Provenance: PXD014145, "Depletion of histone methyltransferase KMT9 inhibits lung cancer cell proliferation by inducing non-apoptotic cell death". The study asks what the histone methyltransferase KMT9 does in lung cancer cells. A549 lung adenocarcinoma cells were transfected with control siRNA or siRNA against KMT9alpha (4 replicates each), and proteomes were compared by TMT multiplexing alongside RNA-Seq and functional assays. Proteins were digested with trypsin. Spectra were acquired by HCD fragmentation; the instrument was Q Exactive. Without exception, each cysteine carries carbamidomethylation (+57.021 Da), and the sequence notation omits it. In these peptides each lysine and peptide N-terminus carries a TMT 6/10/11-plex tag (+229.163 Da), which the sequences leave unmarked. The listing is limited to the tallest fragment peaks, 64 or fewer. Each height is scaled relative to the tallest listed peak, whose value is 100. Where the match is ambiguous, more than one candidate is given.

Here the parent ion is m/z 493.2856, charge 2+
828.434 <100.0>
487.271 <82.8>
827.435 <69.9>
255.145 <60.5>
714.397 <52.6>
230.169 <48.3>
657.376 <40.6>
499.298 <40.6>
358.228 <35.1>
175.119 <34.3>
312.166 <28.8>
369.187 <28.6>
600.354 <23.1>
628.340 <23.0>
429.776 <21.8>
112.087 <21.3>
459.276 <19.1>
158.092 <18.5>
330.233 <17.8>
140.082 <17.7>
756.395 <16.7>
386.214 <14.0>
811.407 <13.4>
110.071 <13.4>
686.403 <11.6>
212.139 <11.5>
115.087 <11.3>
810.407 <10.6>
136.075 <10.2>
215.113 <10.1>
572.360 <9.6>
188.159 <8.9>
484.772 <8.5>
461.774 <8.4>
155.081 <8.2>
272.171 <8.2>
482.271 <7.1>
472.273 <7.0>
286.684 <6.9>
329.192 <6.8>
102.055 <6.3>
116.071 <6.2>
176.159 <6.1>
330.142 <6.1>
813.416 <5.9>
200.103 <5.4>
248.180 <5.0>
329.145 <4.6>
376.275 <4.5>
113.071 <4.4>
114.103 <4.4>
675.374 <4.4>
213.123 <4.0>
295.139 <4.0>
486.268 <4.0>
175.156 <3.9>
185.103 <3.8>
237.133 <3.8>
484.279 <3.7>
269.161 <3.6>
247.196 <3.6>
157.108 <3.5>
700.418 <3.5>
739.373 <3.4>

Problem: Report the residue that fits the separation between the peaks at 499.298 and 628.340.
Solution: The peaks are 129.042 apart, matching glutamate (E) with residue mass 129.043.

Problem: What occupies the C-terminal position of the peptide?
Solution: Arginine, R.

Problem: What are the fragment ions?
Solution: 175.119 y1 +R | 272.171 y2 +P | 329.192 y3 +G | 386.214 y4 +G | 499.298 y5 +I | 628.340 y6 +E | 358.228 b1 +Q | 487.271 b2 +E | 600.354 b3 +I | 657.376 b4 +G | 714.397 b5 +G | 157.108 y1-H2O | 158.092 y1-NH3 | 255.145 y2-NH3 | 312.166 y3-NH3 | 369.187 y4-NH3 | 482.271 y5-NH3 | 330.233 a1 | 459.276 a2 | 572.360 a3 | 686.403 a5 | 484.279 precursor-H2O(2+) | 484.772 precursor-NH3(2+) | 155.081 int(GP) | 102.055 E immonium | 112.087 R-NH3 immonium | 230.169 cleaved tag

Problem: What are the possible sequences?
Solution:
#1 QEIGGPR (99%)